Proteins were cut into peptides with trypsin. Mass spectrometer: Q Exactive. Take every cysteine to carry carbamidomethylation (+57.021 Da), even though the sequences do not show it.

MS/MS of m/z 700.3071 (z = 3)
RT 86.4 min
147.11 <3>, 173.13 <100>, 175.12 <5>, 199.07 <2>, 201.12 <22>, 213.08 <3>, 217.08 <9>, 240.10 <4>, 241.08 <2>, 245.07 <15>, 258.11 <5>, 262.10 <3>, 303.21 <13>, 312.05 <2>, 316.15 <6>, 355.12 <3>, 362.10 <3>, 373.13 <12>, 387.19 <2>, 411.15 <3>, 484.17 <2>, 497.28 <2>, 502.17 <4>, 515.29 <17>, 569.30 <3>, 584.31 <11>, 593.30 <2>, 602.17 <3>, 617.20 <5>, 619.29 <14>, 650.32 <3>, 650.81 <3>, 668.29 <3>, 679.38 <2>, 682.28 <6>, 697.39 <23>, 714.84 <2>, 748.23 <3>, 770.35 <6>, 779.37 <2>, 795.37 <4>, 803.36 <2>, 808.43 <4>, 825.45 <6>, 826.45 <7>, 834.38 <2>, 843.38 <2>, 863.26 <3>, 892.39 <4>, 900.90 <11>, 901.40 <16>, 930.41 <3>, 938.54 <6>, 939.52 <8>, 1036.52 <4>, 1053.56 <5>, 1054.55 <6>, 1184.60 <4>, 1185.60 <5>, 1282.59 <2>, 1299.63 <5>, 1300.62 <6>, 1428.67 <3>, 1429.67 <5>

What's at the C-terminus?
Lysine (K).

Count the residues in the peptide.
Residues: 17.

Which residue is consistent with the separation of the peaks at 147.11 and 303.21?
The peaks are 156.10 apart, matching arginine (R) with residue mass 156.10.

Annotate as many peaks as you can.
147.11 (y1 +K), 303.21 (y2 +R), 515.29 (y4 +PD), 682.28 (y5 +S[Phospho]), 795.37 (y6 +I), 1036.52 (y8 +LQ), 1282.59 (y10 +MD), 201.12 (b2 +TV), 316.15 (b3 +D), 497.28 (y4-H2O), 584.31 (y5-H3PO4), 697.39 (y6-H3PO4), 825.45 (y7-H3PO4), 938.54 (y8-H3PO4), 1053.56 (y9-H3PO4), 1184.60 (y10-H3PO4), 1299.63 (y11-H3PO4), 650.32 (y11-H3PO4^2), 1428.67 (y12-H3PO4), 714.84 (y12-H3PO4^2), 843.38 (y14-H3PO4^2), 900.90 (y15-H3PO4^2), 173.13 (a2), 213.08 (int PD), 217.08 (int DE-CO), 240.10 (int EQ-H2O), 245.07 (int DE), 258.11 (int EQ), 355.12 (int DEQ-H2O), 362.10 (int DMD), 373.13 (int DEQ), 502.17 (int DEQE), 901.40 (y15-H3PO4^2 iso1), 1185.60 (y10-H3PO4 iso1), 1300.62 (y11-H3PO4 iso1), 1429.67 (y12-H3PO4 iso1)

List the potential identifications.
1. TVDEQEDMDLQIS[Phospho]PDRK (confidence 99%)